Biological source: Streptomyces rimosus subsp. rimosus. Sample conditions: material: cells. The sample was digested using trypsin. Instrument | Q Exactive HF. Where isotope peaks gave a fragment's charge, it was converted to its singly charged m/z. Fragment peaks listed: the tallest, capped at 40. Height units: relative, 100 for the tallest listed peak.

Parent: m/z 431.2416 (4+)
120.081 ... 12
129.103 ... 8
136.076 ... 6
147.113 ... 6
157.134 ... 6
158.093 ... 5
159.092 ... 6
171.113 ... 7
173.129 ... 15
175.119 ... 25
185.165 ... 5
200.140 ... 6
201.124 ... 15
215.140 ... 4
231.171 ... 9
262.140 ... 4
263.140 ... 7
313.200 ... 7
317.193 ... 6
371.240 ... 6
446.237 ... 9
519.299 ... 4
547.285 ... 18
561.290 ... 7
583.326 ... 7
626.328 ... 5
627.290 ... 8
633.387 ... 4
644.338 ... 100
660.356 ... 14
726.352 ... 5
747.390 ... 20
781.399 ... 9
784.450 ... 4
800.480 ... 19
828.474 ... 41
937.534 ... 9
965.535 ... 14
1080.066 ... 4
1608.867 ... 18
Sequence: LGVRPVFTAHPTEAAR 0.99
Precursor error: +0.0 ppm
Explained intensity: 46%
Backbone bonds with an ion: 8 of 15
Precursor neutral mass: 1720.937 Da
Peptide ends: one end was not made by the enzyme
Order not fixed by the main ion series: V3-A9
Labelled peaks:
- 644.338: y6
- 175.119: y1
- 547.285: y5
- 1608.867: y15
- 120.081: immonium F
- 781.399: y7
- 446.237: y4
- 171.113: b2
- 313.200: internal-GVR
- 317.193: y3
- 626.328: y6-H2O
- 158.093: y1-NH3